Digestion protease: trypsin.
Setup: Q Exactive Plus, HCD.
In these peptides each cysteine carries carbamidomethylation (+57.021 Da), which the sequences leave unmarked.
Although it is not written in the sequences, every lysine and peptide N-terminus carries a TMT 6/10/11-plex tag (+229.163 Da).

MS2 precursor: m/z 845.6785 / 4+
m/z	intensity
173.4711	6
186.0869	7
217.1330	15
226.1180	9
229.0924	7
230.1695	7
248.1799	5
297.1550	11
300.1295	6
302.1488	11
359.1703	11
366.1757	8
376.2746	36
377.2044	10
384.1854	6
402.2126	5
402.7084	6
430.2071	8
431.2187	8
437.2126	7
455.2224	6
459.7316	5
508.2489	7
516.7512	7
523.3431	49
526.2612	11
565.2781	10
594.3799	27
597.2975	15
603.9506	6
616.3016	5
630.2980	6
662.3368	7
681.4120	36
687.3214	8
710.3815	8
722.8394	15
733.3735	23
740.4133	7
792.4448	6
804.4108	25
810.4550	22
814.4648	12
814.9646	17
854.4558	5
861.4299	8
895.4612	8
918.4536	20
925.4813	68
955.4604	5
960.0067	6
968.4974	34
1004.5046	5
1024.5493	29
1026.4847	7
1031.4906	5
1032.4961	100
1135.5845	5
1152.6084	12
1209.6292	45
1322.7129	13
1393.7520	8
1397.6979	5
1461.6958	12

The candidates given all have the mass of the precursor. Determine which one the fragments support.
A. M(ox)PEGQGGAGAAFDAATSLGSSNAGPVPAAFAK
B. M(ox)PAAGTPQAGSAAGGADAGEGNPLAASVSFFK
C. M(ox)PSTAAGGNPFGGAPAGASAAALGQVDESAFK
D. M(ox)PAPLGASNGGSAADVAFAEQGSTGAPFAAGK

Answer: C, M(ox)PSTAAGGNPFGGAPAGASAAALGQVDESAFK. The counts of b and y ions that match are 3 for A, 3 for B, 20 for C and 2 for D.

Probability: 0.99
Assigned peaks: 1032.50: b9, 925.48: y6, 523.34: y2, 1209.63: y9, 376.27: y1, 681.41: y4, 968.50: b9-64, 1024.55: y7, 594.38: y3, 804.41: b6, 733.37: b5, 810.46: y5, 918.45: b8, 1322.71: y10, 1461.70: b14, 1152.61: y8, 302.15: internal-PFG, 297.16: internal-GAPA, 359.17: internal-NPF, 377.20: b1, 226.12: internal-GAP, 861.43: b7, 430.21: internal-PFGGA, 1393.75: y11, 230.17: tag ion, 186.09: internal-GQ, 229.09: internal-GGN, 662.34: b4, 740.41: b6-64, 300.13: internal-AGGN, 960.01: y18^2, 792.44: y5-18, 384.19: internal-PAGAS, 455.22: internal-PAGASA, 1004.50: a9, 1135.58: y8-17, 1397.70: b14-64, 854.46: b8-64